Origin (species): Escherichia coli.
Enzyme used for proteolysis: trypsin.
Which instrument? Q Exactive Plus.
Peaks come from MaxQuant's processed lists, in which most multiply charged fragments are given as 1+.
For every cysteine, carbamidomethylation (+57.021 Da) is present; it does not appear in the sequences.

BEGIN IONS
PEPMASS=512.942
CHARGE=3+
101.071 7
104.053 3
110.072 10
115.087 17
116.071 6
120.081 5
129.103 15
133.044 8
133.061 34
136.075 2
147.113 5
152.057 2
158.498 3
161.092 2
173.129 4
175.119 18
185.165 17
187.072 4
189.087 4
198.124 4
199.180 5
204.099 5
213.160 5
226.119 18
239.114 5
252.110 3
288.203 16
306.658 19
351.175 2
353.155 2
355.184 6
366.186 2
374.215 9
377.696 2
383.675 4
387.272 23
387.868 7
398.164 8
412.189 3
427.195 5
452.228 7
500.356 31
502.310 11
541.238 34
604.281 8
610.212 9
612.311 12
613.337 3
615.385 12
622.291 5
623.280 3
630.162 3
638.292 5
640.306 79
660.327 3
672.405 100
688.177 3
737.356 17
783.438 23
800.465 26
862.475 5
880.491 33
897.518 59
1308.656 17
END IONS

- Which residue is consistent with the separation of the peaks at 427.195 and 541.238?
  The spacing comes out at 114.043. That corresponds to asparagine (N), residue mass 114.043.

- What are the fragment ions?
  immonium Q at 101.071, immonium H at 110.072, a2 at 161.092, y1 at 175.119, LV-CO internal at 185.165, b2 at 189.087, PQ-CO internal at 198.124, LV internal at 213.160, PQ internal at 226.119, TH internal at 239.114, HN internal at 252.110, y2 at 288.203, THN internal at 353.155, y3 at 387.272, b4 at 427.195, THNV internal at 452.228, y4 at 500.356, b5 at 541.238, a6 at 612.311, y5 at 615.385, b6-H2O at 622.291, b6-NH3 at 623.280, b6 at 640.306, y6 at 672.405, b7 at 737.356, y7-NH3 at 783.438, y7 at 800.465, y8-NH3 at 880.491, y8 at 897.518

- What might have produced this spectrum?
  1) STTHNVPQGDLVLR | 0.99

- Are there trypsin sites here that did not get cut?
  No.

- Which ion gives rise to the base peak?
  m/z 672.405 is y6: the last 6 residues (GDLVLR), charge 1+.

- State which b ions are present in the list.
  b2, b4, b5, b6 and b7.

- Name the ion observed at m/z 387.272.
  m/z 387.272: y3, the last 3 residues (VLR), charge 1+.